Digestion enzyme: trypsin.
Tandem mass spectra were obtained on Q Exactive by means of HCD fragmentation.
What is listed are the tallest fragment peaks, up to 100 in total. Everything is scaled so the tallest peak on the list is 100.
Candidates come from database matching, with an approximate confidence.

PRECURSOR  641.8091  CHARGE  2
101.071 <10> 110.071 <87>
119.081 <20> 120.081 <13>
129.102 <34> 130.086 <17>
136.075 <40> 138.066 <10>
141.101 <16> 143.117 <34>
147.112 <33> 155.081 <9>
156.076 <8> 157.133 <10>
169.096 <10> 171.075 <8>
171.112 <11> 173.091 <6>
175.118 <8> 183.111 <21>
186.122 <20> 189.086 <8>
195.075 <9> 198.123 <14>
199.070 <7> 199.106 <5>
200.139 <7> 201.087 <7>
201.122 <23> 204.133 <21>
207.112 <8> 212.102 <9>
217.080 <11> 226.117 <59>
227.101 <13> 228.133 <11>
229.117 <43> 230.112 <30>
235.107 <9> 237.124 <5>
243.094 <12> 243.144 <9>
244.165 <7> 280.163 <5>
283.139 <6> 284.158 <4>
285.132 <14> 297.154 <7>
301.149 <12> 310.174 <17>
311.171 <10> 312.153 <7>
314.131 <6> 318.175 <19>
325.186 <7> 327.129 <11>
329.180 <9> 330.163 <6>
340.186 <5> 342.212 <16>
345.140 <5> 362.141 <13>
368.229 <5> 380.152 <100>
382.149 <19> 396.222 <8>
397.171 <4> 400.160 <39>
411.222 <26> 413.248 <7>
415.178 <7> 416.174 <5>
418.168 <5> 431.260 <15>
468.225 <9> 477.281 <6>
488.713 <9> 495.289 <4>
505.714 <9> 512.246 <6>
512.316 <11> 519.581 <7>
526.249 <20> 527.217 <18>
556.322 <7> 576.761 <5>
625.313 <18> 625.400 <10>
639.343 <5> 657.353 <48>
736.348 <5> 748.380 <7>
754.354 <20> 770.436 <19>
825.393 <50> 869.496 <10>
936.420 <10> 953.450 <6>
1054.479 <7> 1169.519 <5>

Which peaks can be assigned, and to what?
| m/z | ion |
|---|---|
| 147.112 | y1 +K |
| 310.174 | y2 +Y |
| 411.222 | y3 +T |
| 526.249 | y4 +D |
| 625.313 | y5 +V |
| 754.354 | y6 +E |
| 825.393 | y7 +A |
| 953.450 | y8 +Q |
| 1169.519 | y10 +DT |
| 229.117 | b2 +LD |
| 330.163 | b3 +T |
| 129.102 | y1-H2O |
| 130.086 | y1-NH3 |
| 736.348 | y6-H2O |
| 936.420 | y8-NH3 |
| 468.225 | y8-H2O²⁺ |
| 312.153 | b3-H2O |
| 201.122 | a2 |
| 283.139 | internal TQA-H2O |
| 301.149 | internal TQA |
| 327.129 | internal DTQ-H2O |
| 345.140 | internal DTQ |
| 415.178 | internal AEVD |
| 416.174 | internal DTQA |
| 101.071 | Imm-Q |
| 136.075 | Imm-Y |

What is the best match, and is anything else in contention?
#1 LDTQAEVDTYK (firm)